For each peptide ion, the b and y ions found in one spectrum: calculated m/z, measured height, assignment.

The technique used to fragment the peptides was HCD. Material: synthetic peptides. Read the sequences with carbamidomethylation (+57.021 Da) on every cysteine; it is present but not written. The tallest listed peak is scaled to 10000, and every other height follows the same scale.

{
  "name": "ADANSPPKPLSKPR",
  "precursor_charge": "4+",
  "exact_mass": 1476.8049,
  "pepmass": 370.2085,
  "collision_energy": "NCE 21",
  "mz_array": [187.071, 258.108, 272.172, 340.550, 349.221, 369.561, 400.267, 407.575, 413.269, 431.254, 459.183, 461.795, 469.597, 487.299, 510.322, 553.838, 600.383, 610.859, 652.354, 697.436, 922.583],
  "intensity_array": [3101, 100, 600, 1300, 700, 1200, 200, 1500, 200, 5298, 100, 1899, 6299, 600, 10000, 6099, 100, 3201, 200, 1100, 300],
  "label": ["b2", "b3", "y2", "y9+++", "y6++", "y10+++", "y3", "y11+++", "y7++", "y12+++", "b5", "y8++", "y13+++", "y4", "y9++", "y10++", "y5", "y11++", "b13++", "y6", "y8"]
}

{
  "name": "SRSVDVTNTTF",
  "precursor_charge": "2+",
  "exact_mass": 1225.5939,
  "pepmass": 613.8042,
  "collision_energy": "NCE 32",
  "mz_array": [166.086, 244.140, 267.134, 322.672, 331.172, 368.182, 373.196, 430.241, 480.741, 482.225, 545.268, 583.272, 644.336, 745.384, 859.427, 960.474, 1061.522],
  "intensity_array": [6001, 500, 7202, 300, 300, 500, 800, 1200, 2900, 200, 10000, 400, 10000, 8599, 10000, 4700, 1700],
  "label": ["y1", "b2", "y2", "b6++", "b3", "y3", "b7++", "b4", "b9++", "y4", "b5", "y5", "b6", "b7", "b8", "b9", "b10"]
}

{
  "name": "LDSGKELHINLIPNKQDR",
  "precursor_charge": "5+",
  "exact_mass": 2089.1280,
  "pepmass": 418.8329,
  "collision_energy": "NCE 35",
  "mz_array": [175.119, 229.118, 273.653, 290.146, 330.675, 379.201, 418.204, 435.743, 440.730, 449.921, 492.285, 497.272, 546.299, 549.307, 554.293, 592.336, 605.849, 610.835, 630.309, 660.342, 743.393, 757.395, 870.479, 880.452, 993.536, 1097.606, 1107.579, 1220.663],
  "intensity_array": [6201, 1100, 500, 1899, 700, 5601, 10000, 400, 2900, 200, 200, 1000, 3301, 300, 3701, 300, 200, 300, 700, 3201, 300, 6001, 300, 1000, 300, 200, 200, 100],
  "label": ["y1", "b2", "y4++", "y2", "y5++", "y6++", "y3", "y7++", "b8++", "y11+++", "y8++", "b9++", "y4", "y9++", "b10++", "y15+++", "y10++", "b11++", "b6", "y5", "b7", "y6", "y7", "b8", "b9", "y9", "b10", "b11"]
}

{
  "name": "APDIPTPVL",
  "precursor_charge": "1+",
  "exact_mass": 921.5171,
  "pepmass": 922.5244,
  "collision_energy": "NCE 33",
  "mz_array": [169.097, 231.170, 284.124, 328.223, 397.208, 429.271, 494.261, 526.324, 595.309, 639.408, 791.430, 851.487],
  "intensity_array": [600, 400, 6401, 10000, 3000, 900, 500, 3501, 1100, 300, 300, 100],
  "label": ["b2", "y2", "b3", "y3", "b4", "y4", "b5", "y5", "b6", "y6", "b8", "y8"]
}

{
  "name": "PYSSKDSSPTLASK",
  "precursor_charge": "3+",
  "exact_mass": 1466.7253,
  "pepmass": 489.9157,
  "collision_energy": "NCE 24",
  "mz_array": [147.113, 234.145, 261.123, 282.145, 305.182, 308.687, 339.658, 348.155, 352.203, 383.174, 418.266, 426.690, 435.187, 453.232, 475.217, 517.280, 519.314, 525.741, 560.796, 563.282, 582.283, 604.312, 616.366, 617.801, 661.317, 678.309, 685.844, 703.398, 765.341, 790.430, 852.373, 905.457],
  "intensity_array": [600, 600, 1899, 200, 500, 2700, 1300, 300, 200, 600, 500, 1100, 200, 100, 100, 500, 700, 400, 600, 400, 400, 10000, 4399, 200, 200, 300, 7798, 900, 200, 1100, 600, 900],
  "label": ["y1", "y2", "b2", "b5++", "y3", "y6++", "b6++", "b3", "y7++", "b7++", "y4", "b8++", "b4", "y9++", "b9++", "y10++", "y5", "b10++", "y11++", "b5", "b11++", "y12++", "y6", "b12++", "b13++", "b6", "y13++", "y7", "b7", "y8", "b8", "y9"]
}

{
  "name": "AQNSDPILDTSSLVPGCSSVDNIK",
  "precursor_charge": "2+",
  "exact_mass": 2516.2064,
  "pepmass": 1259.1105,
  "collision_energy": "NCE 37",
  "mz_array": [147.113, 200.103, 260.197, 314.146, 374.240, 401.178, 489.267, 516.205, 588.335, 675.367, 726.342, 762.399, 839.426, 922.430, 979.451, 1076.504, 1175.573, 1288.657, 1462.721, 1563.768, 1678.795],
  "intensity_array": [300, 2400, 200, 600, 1000, 200, 1500, 1100, 500, 700, 600, 700, 300, 500, 600, 10000, 900, 200, 200, 200, 200],
  "label": ["y1", "b2", "y2", "b3", "y3", "b4", "y4", "b5", "y5", "y6", "b7", "y7", "b8", "y8", "y9", "y10", "y11", "y12", "y14", "y15", "y16"]
}

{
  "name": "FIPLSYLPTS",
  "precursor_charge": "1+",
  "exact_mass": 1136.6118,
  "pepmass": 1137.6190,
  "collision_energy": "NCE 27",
  "mz_array": [207.098, 261.160, 304.150, 358.213, 417.234, 471.297, 558.329, 580.298, 667.330, 721.392, 834.476, 877.467, 931.529],
  "intensity_array": [100, 500, 3501, 800, 1899, 700, 800, 300, 100, 10000, 4700, 3401, 200],
  "label": ["y2", "b2", "y3", "b3", "y4", "b4", "b5", "y5", "y6", "b6", "b7", "y8", "b8"]
}

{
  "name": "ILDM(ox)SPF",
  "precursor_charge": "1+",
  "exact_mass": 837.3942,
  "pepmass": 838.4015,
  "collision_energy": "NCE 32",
  "mz_array": [166.086, 227.175, 263.139, 342.202, 350.171, 489.238, 497.206, 576.270, 612.233, 673.323, 725.317],
  "intensity_array": [300, 1100, 10000, 4099, 2700, 1300, 400, 1300, 300, 200, 200],
  "label": ["y1", "b2", "y2", "b3", "y3", "b4", "y4", "b5", "y5", "b6", "y6"]
}

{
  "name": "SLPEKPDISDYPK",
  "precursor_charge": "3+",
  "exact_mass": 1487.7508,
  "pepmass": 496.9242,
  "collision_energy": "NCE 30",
  "mz_array": [147.113, 201.123, 244.166, 305.148, 326.687, 407.229, 467.729, 522.256, 531.777, 596.298, 609.288, 644.825, 722.372, 837.399, 934.452, 1062.547, 1191.589],
  "intensity_array": [800, 3000, 5298, 100, 1000, 2200, 400, 400, 2800, 800, 1500, 10000, 1000, 400, 7900, 1000, 400],
  "label": ["y1", "b2", "y2", "y5++", "b6++", "y3", "y8++", "y4", "y9++", "y10++", "y5", "y11++", "y6", "y7", "y8", "y9", "y10"]
}

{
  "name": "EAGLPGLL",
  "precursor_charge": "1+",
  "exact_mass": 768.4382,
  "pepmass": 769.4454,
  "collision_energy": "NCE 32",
  "mz_array": [132.102, 201.087, 245.186, 258.108, 302.207, 371.193, 399.260, 468.245, 512.344, 525.267, 638.351],
  "intensity_array": [100, 200, 1100, 1200, 400, 300, 10000, 100, 300, 400, 300],
  "label": ["y1", "b2", "y2", "b3", "y3", "b4", "y4", "b5", "y5", "b6", "b7"]
}